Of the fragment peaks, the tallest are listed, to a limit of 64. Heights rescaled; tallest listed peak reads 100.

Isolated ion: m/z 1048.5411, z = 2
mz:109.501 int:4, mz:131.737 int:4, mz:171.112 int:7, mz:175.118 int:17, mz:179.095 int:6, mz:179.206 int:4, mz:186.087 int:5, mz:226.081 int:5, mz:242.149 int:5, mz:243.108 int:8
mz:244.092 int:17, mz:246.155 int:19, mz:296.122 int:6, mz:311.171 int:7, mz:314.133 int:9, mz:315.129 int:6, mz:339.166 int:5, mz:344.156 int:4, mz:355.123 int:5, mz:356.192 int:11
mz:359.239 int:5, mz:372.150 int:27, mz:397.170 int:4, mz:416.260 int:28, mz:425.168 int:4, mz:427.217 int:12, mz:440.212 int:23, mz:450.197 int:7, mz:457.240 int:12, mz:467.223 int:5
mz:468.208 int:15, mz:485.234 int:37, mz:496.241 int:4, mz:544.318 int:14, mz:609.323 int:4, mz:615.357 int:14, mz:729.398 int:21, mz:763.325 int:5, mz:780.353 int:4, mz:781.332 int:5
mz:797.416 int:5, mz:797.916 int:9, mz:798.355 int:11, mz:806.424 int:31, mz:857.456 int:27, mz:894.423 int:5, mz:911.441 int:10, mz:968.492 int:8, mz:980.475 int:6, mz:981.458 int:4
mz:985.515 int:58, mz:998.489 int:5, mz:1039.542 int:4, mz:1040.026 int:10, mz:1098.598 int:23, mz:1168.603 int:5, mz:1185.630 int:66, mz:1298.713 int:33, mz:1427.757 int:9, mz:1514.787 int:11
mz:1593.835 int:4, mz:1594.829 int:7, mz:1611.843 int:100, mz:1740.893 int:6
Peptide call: IGANEPSELSIQQNAQGLAR
Probability: 99%
Formula: C87H146N28O32
Intensity explained: 89%
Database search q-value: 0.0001
From protein: Fructose-bisphosphate aldolase (AXG93_4324s1250, A0A176VZW8)
Taxon: Marchantia polymorpha
Neutral mass: 2095.068 Da
Assigned peaks:
175.118,y1
246.155,y2
359.239,y3
416.260,y4
544.318,y5
615.357,y6
729.398,y7
857.456,y8
985.515,y9
1098.598,y10
1185.630,y11
1298.713,y12
1427.757,y13
1514.787,y14
1611.843,y15
806.424,y15^2
1740.893,y16
171.112,b2
242.149,b3
356.192,b4
485.234,b5
798.355,b8
911.441,b9
968.492,y9-NH3
1168.603,y11-NH3
1593.835,y15-H2O
797.416,y15-H2O^2
797.916,y15-NH3^2
339.166,b4-NH3
467.223,b5-H2O
468.208,b5-NH3
780.353,b8-H2O
781.332,b8-NH3
894.423,b9-NH3
981.458,b10-NH3
457.240,a5
1040.026,prec-NH3^2
186.087,internal AN
226.081,internal NE-H2O
243.108,internal QN
244.092,internal NE
296.122,internal EPS-H2O
314.133,internal EPS
315.129,internal ANE
372.150,internal GANE
427.217,internal PSEL
1594.829,y15-H2O+i

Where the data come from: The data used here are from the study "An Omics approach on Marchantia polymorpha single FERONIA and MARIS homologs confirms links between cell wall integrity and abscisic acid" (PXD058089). Species of origin: Marchantia polymorpha. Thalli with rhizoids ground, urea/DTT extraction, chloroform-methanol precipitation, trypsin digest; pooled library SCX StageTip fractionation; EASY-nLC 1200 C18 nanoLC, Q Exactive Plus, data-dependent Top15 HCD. Recorded for this sample: run type: fraction series; material: thallus with rhizoids; pooled conditions: Tak-1, Tak-2, Mpfer-1, Mpmri-1; extract: strong cation exchange fractionation; fraction: SCX fraction 5. The protein sample was treated with trypsin for digestion. MS/MS on Q Exactive Plus, fragmentation by HCD.